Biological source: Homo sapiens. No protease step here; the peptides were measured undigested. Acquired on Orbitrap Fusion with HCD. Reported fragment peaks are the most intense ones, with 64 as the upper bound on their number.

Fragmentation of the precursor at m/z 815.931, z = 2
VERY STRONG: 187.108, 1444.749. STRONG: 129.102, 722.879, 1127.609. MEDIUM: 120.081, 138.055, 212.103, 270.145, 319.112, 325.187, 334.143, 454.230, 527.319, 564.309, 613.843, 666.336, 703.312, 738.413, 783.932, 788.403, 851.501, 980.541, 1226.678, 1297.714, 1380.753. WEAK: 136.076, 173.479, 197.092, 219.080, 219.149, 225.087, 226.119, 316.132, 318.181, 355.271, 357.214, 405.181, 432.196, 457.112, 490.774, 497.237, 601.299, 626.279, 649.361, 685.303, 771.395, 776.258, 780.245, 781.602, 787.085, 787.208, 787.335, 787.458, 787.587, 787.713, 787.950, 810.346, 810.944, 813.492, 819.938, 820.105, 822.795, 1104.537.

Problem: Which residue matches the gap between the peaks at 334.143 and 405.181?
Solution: Peak-to-peak difference 71.038; matches alanine (A), residue mass 71.037.

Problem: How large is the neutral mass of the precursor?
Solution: 1629.847 Da, obtained as 2 × (m/z − 1.00728).

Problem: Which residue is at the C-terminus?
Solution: The residue is alanine (A).

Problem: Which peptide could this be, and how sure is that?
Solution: {"KLIGDPNLEFVAM(ox)PA": "secure"}

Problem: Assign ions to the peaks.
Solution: {"imm. F": 120.081, "y2": 187.108, "internal PN": 212.103, "internal AM(ox)": 219.080, "y3-64": 270.145, "y3-18": 316.132, "internal FVA": 318.181, "internal PNL": 325.187, "y3": 334.143, "b3": 355.271, "y4": 405.181, "internal PNLE": 454.230, "b9^2": 490.774, "b5": 527.319, "b10^2": 564.309, "internal PNLEF": 601.299, "b11^2": 613.843, "b12^2": 649.361, "b13^2": 722.879, "b7": 738.413, "precursor-64^2": 783.932, "b8": 851.501, "b9": 980.541, "y10": 1104.537, "b10": 1127.609, "b11": 1226.678, "b12": 1297.714, "b13-64": 1380.753, "b13": 1444.749}

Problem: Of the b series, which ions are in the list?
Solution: b3, b5, b7, b8, b9, b10, b11, b12 and b13.

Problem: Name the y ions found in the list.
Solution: y2, y3, y4 and y10.

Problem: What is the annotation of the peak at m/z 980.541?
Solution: The peak at m/z 980.541 belongs to b9, i.e. the first 9 residues (KLIGDPNLE), charge 1+.

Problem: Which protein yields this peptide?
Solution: GTP-binding nuclear protein Ran (RAN, P62826), residues 167 to 181.